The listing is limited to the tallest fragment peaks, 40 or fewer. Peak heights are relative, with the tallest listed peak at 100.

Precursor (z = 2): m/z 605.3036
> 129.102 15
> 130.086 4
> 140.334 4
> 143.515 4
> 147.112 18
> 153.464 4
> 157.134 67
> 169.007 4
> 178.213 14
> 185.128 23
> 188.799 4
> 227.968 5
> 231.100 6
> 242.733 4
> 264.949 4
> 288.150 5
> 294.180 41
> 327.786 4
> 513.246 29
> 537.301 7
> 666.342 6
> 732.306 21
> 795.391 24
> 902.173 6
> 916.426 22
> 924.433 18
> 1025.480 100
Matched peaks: 147.112 (y1+ +K), 294.180 (y2+ +F), 537.301 (y4+ +KD), 666.342 (y5+ +E), 795.391 (y6+ +E), 924.433 (y7+ +E), 1025.480 (y8+ +T), 513.246 (y8++), 185.128 (b2+ +AI), 916.426 (b8+), 129.102 (y1-H2O+), 130.086 (y1-NH3+), 157.134 (a2+), 231.100 (int. TE)
Top candidate: AITEEEKDFK [99%]
Modified residues: none | Elemental formula: C53H84N12O20 | Precursor error: +0.1 ppm | Share of listed intensity explained: 82% | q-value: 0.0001 | Order not shown by the fragments: A1-I2, K7-D8

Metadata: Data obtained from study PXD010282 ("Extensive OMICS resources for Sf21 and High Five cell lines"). Organisms in this study: Spodoptera frugiperda and Trichoplusia ni. Experimental condition: strain: High Five; material: cells; extract: tryptic peptides, high pH reversed-phase prefractionated; method: MaxQuant Andromeda peak list, HCD FTMS. For digestion, trypsin was used. These are deconvoluted peaks, so an ion of higher charge, the precursor included, can appear at its 1+ m/z.